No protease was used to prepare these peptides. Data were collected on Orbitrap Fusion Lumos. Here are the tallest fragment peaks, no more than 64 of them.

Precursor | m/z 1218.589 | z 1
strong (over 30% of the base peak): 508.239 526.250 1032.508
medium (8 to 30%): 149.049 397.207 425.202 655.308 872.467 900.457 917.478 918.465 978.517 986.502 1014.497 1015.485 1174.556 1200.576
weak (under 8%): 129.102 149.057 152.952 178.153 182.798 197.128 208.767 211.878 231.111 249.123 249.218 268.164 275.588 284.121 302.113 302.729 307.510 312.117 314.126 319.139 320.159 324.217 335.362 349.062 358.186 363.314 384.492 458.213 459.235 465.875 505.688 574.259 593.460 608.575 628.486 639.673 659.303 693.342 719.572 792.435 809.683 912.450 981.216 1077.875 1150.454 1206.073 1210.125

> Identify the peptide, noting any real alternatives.
  [Gln->pyro-Glu]-QEALTFARNW: firm

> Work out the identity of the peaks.
mz,ion
284.121,a3
312.117,b3
319.139,y2
320.159,TFA internal
397.207,a4
425.202,b4
508.239,b5-H2O
526.250,b5
655.308,b6-H2O
693.342,y5
900.457,b8
978.517,y8
986.502,a9
1014.497,b9
1200.576,parent-H2O

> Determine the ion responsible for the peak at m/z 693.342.
mz=693.342; ion=y5; description=the last 5 residues (FARNW), charge 1+